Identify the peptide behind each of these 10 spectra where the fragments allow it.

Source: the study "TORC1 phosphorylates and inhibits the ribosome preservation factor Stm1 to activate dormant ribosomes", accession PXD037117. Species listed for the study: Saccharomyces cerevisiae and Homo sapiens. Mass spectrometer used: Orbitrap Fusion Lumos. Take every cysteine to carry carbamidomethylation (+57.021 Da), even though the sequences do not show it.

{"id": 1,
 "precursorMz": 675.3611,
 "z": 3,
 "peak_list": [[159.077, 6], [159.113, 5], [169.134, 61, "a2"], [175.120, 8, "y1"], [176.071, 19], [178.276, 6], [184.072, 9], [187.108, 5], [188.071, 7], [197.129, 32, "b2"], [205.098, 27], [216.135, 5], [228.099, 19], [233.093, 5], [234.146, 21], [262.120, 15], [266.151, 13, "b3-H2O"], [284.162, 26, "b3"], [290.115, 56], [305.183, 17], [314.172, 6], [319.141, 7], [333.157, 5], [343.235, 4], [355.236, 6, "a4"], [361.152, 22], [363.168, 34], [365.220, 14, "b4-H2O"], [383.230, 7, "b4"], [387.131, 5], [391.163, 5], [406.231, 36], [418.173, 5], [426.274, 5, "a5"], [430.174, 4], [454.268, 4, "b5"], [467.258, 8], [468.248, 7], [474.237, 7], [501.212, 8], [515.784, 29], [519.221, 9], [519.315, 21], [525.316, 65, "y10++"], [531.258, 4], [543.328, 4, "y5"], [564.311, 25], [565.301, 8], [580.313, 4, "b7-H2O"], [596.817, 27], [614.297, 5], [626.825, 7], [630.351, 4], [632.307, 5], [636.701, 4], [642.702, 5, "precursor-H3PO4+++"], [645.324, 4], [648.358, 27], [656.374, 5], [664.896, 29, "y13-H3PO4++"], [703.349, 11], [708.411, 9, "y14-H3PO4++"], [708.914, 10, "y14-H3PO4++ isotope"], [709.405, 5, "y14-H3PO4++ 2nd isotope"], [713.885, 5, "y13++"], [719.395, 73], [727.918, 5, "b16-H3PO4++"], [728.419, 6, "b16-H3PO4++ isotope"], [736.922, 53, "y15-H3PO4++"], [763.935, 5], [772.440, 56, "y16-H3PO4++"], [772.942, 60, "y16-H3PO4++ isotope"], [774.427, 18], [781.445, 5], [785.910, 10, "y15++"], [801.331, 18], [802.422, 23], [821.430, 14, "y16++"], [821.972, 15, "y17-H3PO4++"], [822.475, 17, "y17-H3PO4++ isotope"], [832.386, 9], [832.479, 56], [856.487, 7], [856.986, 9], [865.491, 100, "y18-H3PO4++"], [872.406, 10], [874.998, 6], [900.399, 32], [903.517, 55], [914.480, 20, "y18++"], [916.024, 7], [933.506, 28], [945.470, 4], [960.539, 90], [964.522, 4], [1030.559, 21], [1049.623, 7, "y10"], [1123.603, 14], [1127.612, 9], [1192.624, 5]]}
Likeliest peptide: PVSVAGSPLS[+79.9663]PGPVRAPLSR (confidence 98%)

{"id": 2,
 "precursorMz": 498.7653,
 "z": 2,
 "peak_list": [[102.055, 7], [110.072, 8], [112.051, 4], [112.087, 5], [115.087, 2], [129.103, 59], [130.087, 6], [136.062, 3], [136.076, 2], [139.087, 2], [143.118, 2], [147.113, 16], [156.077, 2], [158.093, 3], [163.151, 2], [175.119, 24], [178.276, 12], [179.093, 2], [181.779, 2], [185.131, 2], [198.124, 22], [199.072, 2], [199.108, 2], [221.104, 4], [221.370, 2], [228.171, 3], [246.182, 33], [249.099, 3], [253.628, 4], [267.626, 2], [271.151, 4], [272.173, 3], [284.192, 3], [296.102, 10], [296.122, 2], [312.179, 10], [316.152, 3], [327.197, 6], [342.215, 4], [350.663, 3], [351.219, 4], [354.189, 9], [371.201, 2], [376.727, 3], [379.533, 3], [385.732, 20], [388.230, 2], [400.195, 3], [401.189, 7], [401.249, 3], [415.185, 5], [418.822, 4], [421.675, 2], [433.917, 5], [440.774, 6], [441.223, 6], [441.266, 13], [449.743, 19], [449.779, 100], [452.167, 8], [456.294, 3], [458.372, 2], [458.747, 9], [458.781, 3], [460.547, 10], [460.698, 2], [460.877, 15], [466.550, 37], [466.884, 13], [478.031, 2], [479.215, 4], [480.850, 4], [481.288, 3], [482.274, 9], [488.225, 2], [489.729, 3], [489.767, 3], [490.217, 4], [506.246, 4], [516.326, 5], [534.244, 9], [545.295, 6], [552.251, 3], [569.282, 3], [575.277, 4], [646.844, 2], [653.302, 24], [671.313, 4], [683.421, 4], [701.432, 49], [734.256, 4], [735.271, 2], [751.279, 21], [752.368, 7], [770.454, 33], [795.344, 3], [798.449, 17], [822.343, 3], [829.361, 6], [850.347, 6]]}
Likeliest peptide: none found

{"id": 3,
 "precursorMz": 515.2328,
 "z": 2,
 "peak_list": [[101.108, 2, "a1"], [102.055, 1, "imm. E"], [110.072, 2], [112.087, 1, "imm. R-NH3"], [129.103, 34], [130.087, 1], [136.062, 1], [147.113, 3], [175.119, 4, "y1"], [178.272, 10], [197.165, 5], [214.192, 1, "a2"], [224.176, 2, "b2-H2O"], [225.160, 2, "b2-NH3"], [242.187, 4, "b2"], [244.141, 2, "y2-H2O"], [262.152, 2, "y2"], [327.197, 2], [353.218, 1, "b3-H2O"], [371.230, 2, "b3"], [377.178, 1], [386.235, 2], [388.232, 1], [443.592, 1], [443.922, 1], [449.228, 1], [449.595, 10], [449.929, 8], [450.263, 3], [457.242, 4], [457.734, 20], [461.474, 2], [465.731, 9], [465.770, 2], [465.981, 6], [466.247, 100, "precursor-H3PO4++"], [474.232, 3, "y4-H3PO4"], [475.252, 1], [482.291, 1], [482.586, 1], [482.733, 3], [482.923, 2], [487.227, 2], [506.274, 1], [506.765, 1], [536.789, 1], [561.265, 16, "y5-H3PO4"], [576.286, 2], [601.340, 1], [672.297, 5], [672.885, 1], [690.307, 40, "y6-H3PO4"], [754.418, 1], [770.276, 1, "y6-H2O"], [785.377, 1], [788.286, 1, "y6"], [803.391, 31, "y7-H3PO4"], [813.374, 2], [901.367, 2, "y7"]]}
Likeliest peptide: KLEST[+79.9663]ESR (confidence 40%); or KLESTES[+79.9663]R (confidence 35%); or KLES[+79.9663]TESR (confidence 20%)
The doubt is over which residue is modified.

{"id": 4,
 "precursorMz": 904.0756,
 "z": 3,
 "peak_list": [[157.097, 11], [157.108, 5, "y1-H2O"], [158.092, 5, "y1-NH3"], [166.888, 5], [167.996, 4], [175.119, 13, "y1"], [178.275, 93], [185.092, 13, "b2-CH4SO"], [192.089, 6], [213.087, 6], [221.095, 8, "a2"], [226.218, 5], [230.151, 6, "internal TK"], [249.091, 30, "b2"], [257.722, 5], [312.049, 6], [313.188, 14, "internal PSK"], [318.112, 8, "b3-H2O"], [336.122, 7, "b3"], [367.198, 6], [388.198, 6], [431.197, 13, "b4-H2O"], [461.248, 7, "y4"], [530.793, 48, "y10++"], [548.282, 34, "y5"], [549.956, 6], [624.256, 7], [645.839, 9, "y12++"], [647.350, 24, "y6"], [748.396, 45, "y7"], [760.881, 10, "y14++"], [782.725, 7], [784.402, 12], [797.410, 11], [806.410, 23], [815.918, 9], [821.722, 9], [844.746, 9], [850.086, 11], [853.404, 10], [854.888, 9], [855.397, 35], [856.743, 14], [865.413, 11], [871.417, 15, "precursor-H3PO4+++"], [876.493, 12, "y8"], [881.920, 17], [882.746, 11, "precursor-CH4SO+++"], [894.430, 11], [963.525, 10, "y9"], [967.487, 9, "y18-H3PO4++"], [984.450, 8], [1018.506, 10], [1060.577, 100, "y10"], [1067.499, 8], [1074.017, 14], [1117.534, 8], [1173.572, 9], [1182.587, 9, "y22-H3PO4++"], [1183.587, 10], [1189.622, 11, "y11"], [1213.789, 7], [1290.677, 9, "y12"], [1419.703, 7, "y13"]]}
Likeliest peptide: M[+15.9949]TSLETKTS[+79.9663]DTETEPSKTVSTANR (confidence 55%); or M[+15.9949]TSLETKT[+79.9663]SDTETEPSKTVSTANR (confidence 35%)
The doubt is over which residue is modified.

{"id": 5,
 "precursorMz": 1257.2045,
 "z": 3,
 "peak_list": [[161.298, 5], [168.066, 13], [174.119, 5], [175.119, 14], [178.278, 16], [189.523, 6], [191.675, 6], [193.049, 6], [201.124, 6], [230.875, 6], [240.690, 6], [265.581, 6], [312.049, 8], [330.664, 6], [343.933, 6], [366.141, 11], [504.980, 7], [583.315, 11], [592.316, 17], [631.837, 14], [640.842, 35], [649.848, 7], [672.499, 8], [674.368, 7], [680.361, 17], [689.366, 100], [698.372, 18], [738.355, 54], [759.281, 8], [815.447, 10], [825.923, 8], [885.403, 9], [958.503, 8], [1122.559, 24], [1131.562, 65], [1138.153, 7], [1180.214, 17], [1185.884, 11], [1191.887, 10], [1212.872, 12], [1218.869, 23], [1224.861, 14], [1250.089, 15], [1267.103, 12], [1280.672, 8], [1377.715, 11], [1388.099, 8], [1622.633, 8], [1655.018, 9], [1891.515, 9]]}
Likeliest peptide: unknown

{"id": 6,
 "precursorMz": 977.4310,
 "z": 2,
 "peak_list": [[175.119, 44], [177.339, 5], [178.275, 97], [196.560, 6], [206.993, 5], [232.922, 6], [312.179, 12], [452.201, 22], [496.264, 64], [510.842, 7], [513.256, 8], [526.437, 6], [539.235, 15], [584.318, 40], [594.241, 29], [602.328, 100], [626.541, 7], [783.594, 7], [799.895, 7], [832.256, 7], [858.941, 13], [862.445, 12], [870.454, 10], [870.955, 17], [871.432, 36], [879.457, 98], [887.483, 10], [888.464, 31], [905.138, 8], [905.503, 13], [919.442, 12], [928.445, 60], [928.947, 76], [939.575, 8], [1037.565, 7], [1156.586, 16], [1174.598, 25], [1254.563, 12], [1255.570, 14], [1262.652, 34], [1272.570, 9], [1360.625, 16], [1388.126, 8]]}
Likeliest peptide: none found

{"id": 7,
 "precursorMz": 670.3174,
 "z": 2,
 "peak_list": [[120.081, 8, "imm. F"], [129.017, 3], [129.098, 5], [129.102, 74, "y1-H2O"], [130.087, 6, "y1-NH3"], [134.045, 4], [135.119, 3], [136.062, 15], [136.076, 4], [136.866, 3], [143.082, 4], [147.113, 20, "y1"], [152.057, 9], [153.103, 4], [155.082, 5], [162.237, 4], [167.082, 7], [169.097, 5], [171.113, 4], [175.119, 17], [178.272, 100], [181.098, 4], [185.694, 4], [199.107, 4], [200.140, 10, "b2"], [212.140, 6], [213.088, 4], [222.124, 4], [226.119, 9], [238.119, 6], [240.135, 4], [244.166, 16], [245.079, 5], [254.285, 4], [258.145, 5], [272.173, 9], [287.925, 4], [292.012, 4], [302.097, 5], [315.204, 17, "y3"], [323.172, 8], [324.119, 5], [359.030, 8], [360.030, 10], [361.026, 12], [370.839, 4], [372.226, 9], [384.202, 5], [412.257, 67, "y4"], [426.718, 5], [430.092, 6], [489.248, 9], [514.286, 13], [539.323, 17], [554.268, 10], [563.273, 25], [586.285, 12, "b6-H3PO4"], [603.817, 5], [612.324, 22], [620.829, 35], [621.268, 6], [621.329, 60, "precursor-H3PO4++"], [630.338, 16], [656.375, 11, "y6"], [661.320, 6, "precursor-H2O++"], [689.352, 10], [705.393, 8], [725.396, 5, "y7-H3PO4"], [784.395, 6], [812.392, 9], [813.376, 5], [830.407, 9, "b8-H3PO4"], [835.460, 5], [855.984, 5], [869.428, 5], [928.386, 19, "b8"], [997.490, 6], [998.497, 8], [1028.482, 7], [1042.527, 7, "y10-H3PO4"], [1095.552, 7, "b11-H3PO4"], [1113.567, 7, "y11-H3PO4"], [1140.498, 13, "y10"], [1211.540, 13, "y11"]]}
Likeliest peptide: KASETS[+79.9663]PFPPAK (confidence 80%); or KASET[+79.9663]SPFPPAK (confidence 10%); or KAS[+79.9663]ETSPFPPAK (confidence 5%)
The doubt is over which residue is modified.

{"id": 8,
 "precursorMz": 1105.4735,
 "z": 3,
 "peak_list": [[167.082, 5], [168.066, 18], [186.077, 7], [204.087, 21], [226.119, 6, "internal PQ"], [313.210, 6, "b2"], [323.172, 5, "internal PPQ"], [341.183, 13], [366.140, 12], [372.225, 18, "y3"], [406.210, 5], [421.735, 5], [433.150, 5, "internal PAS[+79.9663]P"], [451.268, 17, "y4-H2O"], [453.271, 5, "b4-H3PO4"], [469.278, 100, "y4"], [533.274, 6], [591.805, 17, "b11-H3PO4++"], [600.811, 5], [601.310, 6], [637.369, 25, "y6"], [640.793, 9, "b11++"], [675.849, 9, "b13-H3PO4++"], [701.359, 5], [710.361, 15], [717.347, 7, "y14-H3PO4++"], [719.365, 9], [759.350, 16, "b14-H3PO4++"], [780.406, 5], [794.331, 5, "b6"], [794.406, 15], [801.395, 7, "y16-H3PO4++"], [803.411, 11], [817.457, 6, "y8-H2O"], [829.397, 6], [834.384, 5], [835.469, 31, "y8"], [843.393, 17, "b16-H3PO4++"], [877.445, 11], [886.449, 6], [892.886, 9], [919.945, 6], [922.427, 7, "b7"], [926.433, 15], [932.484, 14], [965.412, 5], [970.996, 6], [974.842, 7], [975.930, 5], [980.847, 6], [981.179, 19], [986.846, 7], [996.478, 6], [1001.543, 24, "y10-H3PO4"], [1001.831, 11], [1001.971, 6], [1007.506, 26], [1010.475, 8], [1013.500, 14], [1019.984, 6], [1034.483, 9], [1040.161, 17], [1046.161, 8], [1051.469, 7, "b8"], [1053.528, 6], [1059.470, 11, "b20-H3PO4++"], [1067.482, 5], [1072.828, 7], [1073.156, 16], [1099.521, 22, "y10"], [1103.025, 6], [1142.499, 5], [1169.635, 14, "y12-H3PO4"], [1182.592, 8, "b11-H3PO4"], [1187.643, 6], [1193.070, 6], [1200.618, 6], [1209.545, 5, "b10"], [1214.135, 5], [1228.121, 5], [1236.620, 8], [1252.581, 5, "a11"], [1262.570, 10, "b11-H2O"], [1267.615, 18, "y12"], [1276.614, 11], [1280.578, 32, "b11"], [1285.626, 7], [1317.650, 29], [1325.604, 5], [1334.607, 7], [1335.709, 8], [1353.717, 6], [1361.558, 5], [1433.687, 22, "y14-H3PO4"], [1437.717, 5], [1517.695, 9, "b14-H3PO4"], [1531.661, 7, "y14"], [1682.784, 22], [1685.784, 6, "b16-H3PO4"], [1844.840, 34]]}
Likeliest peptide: RRAS[+79.9663]NEKESAAPAS[+79.9663]PAPS[+79.9663]PAPS[+79.9663]PTPAPPQK (confidence 90%); or RRAS[+79.9663]NEKESAAPAS[+79.9663]PAPS[+79.9663]PAPSPT[+79.9663]PAPPQK (confidence 5%)
The doubt is over which residue is modified.

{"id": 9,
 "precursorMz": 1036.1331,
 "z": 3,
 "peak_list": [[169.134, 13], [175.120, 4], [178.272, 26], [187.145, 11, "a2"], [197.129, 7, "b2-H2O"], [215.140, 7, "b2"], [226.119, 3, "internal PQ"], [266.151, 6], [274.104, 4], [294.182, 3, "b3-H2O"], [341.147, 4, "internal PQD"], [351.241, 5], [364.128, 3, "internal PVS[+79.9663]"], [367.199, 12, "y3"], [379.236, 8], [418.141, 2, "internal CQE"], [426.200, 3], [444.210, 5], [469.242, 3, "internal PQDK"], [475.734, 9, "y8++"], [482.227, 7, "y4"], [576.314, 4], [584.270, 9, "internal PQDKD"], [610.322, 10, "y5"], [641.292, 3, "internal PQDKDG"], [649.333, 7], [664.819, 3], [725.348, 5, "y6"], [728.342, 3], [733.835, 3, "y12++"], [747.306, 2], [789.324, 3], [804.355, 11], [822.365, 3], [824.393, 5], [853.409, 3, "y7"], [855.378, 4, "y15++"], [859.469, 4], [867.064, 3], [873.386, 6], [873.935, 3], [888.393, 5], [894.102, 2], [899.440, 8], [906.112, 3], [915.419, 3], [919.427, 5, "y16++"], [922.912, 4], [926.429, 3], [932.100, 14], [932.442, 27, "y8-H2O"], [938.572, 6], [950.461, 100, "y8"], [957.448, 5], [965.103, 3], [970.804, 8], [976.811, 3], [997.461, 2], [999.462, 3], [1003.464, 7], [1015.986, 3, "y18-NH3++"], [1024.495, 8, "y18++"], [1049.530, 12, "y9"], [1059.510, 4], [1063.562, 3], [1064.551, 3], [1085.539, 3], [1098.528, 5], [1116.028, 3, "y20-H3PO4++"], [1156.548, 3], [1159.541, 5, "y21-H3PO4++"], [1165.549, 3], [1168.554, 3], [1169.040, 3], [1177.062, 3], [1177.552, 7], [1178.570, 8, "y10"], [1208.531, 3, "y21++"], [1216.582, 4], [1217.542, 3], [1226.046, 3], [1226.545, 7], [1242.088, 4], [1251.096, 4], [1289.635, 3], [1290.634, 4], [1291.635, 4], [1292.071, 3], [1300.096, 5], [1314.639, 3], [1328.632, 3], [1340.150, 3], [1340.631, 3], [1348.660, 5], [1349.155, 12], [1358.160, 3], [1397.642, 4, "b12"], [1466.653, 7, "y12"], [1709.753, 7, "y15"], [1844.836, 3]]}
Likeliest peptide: LTPVS[+79.9663]LSNS[+79.9663]PIKGADCQEVPQDKDGYK (confidence 60%); or LT[+79.9663]PVSLSNS[+79.9663]PIKGADCQEVPQDKDGYK (confidence 30%)
The doubt is over which residue is modified.

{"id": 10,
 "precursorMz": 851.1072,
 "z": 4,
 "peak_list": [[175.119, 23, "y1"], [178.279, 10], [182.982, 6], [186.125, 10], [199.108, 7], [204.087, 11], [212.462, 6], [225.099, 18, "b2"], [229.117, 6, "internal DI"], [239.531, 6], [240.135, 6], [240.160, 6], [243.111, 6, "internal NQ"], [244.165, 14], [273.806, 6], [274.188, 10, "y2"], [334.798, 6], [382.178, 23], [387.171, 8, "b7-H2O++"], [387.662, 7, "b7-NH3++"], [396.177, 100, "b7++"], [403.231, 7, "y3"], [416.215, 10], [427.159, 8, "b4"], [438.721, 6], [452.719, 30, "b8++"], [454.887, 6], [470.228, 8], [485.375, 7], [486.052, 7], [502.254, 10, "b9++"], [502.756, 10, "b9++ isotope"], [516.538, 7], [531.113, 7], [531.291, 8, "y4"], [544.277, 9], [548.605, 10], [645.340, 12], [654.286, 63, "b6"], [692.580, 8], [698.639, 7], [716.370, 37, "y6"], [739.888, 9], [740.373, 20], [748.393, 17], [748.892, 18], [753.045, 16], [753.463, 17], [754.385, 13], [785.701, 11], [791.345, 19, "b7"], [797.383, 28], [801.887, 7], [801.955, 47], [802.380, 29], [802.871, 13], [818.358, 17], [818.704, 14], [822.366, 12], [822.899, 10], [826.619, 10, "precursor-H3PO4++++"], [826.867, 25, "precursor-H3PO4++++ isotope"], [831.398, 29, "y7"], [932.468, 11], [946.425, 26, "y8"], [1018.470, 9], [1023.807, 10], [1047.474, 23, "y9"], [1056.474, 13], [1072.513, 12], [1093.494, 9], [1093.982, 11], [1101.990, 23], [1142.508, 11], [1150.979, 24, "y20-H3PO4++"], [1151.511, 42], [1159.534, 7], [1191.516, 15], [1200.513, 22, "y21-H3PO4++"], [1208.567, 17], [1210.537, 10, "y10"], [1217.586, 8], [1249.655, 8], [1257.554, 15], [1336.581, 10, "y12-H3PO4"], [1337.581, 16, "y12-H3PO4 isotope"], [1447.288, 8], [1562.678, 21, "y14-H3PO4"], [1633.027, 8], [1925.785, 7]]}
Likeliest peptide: HSSDINHLVTQGRES[+79.9663]PEGS[+79.9663]YTDDANQEVR (confidence 85%); or HSSDINHLVT[+79.9663]QGRESPEGS[+79.9663]YTDDANQEVR (confidence 10%)
The doubt is over which residue is modified.